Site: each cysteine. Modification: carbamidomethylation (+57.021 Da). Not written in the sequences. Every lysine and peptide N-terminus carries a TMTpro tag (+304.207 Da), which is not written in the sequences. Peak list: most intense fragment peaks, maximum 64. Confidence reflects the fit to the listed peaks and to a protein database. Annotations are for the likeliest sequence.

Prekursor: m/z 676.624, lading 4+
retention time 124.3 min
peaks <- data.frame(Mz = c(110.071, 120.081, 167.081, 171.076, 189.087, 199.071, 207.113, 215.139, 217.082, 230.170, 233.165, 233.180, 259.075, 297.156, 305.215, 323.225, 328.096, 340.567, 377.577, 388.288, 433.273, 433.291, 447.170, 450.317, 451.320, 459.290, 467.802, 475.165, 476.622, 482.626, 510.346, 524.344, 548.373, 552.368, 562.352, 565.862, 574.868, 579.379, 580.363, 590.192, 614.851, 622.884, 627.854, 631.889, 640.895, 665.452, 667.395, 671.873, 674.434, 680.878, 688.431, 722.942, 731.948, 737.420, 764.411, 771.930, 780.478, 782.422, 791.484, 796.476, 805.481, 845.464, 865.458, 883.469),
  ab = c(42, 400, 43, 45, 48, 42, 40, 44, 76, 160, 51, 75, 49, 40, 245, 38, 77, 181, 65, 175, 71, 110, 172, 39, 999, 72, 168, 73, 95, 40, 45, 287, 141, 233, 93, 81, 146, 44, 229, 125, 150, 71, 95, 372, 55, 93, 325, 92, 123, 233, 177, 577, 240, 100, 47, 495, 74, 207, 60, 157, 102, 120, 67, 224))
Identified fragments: 451.320 y1 | 580.363 y2 | 667.395 y3 | 782.422 y4 | 883.469 y5 | 433.273 b1 | 433.291 b2^2 | 680.878 b6^2 | 737.420 b7^2 | 562.352 y2-H2O | 764.411 y4-H2O | 865.458 y5-H2O | 467.802 b3-H3PO4^2 | 524.344 b4-H3PO4^2 | 574.868 b5-H3PO4^2 | 614.851 b5-H2O^2 | 631.889 b6-H3PO4^2 | 671.873 b6-H2O^2 | 688.431 b7-H3PO4^2 | 731.948 b8-H3PO4^2 | 771.930 b8-H2O^2 | 805.481 b9-H3PO4^2 | 845.464 b9-H2O^2 | 189.087 internal TD-CO | 199.071 internal TD-H2O | 215.139 internal LT | 217.082 internal TD | 120.081 F immonium | 305.215 whole tag
Candidate peptides:
1) QKS(ph)LTNLSFLTDSEK (98%)
Molecular formula: C98[13C]21H199N22[15N]6O39P; Intensity explained: 62%; Bond coverage: 9 of 14; Protein match: Neuron navigator 1 (NAV1, Q8NEY1); Location: 88-102; Taxon: Homo sapiens

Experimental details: Species: Homo sapiens. Conditions of this sample: material: cortical organoids. The proteins were cleaved with trypsin. MS/MS on Orbitrap Fusion Lumos, fragmentation by HCD.